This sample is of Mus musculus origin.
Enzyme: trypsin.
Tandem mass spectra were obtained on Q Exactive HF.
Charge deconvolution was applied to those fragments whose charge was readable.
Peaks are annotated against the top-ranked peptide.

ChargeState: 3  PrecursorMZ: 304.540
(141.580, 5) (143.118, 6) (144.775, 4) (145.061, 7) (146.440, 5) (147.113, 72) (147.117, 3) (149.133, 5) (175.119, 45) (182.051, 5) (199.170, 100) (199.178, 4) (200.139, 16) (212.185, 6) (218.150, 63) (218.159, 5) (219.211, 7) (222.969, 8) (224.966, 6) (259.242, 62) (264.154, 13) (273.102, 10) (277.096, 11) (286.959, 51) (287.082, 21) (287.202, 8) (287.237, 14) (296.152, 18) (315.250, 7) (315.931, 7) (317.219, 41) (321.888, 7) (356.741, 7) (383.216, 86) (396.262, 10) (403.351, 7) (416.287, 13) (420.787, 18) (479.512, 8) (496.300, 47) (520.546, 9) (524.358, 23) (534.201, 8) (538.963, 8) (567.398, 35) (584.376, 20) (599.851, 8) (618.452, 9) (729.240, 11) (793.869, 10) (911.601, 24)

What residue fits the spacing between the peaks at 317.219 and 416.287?
The gap amounts to 99.068; the matching residue is valine (V) at residue mass 99.068.

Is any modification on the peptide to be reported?
Nope.

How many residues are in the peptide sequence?
Residue count: 9.

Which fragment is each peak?
147.113 y(1)
218.150 y(2)
317.219 y(3)
416.287 y(4)
584.376 y(6)
356.741 y(7)(2+)
420.787 y(8)(2+)
200.139 b(2)
911.601 prec
396.262 internal KPAV

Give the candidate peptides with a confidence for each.
1. AKKPAVVAK (very strong, 99%)

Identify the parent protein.
Elongation factor 1-beta (Eef1b, O70251), residues 131 to 139 (not unique: other genes encoding it, 1).

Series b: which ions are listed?
b2.

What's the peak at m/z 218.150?
The peak at m/z 218.150 is assigned to y(2), which represents the last 2 residues (AK), charge 1+.

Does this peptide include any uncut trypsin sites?
1 (after K2).